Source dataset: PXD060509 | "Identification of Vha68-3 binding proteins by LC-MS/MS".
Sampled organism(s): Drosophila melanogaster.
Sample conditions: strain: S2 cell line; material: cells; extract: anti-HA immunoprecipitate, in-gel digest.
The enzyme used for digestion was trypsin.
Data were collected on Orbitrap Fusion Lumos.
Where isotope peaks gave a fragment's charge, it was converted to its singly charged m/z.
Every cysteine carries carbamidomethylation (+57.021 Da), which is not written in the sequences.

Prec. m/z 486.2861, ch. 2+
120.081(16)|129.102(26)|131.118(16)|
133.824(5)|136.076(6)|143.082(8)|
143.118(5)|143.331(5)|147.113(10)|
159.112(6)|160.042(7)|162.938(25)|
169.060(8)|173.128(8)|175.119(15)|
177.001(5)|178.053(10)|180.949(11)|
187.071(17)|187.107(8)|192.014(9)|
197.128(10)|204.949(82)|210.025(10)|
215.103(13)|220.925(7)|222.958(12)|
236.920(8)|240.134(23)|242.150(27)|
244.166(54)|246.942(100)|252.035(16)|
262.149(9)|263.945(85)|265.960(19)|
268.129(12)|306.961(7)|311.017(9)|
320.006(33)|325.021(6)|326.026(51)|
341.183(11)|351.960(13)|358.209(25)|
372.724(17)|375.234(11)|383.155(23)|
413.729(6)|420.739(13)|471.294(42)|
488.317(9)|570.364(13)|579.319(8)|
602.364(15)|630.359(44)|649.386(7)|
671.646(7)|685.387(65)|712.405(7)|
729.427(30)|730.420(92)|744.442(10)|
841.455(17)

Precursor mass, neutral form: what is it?
Computed: 970.558 Da. Method: (m/z − 1.00728) × 2.

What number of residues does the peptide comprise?
Peptide length = 8 residues.

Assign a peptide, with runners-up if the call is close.
LQQNLLSR (99%)

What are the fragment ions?
y1	175.119
b2	242.150
y2	262.149
y3-NH3	358.209
y3	375.234
y7-H2O^2	420.739
y4-NH3	471.294
y4	488.317
b5-H2O	579.319
y5	602.364
y6-H2O	712.405
y6	730.420
y7-NH3	841.455